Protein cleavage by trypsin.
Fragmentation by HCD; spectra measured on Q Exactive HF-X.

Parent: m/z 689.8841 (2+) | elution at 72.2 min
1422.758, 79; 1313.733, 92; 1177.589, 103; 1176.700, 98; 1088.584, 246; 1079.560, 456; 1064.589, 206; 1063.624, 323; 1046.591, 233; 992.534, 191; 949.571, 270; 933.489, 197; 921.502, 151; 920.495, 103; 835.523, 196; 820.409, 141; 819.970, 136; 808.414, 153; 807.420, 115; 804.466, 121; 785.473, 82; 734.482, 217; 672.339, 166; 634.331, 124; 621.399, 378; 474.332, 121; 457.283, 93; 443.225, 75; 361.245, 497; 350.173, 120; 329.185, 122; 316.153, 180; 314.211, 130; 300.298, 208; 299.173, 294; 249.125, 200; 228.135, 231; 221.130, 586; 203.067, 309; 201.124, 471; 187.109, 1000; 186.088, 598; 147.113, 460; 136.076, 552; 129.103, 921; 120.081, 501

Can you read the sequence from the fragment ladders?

Precursor m/z 689.8841, charge 2+, neutral mass 1377.754 Da.

y series, read from the C-terminus, starting from water plus a proton (19.018):
y1 147.113: +128.095 = K
y3 361.245: +214.132 = perhaps L/I + T (order unknown)
y4 474.332: +113.087 = L/I
y5 621.399: +147.067 = F
y6 734.482: +113.083 = L/I
y7 835.523: +101.041 = T
y8 949.571: +114.048 = N
y9 1063.624: +114.053 = N
y10 1176.700: +113.076 = L/I
Final y -> MH+: 202.06 = perhaps A + M, or C + V, or D + S (order unknown)

Reading from the N-terminal end, the b series starts at a proton (1.007):
b2 203.067: +202.060 = perhaps A + M, or C + V, or D + S (order unknown)
b3 316.153: +113.086 = L/I

What the steps support is (202.060 Da)LNNTLFL(214.132 Da)K; they leave the rest open. Any L could be I.

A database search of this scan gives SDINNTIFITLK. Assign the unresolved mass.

202.060 Da is SD, whose residues add up to 202.059.
214.132 Da is TL, whose residues add up to 214.132.
Whole peptide: calculated 1377.750 Da, measured 1377.754.

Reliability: secure, 99%
What each peak is: y1 (147.113) | y3 (361.245) | y4 (474.332) | y5 (621.399) | y6 (734.482) | y7 (835.523) | y8 (949.571) | y9 (1063.624) | y10 (1176.700) | b2 (203.067) | b3 (316.153) | y1-H2O (129.103) | y9-NH3 (1046.591) | int(NTI) (329.185) | int(INNT) (443.225) | immonium F (120.081)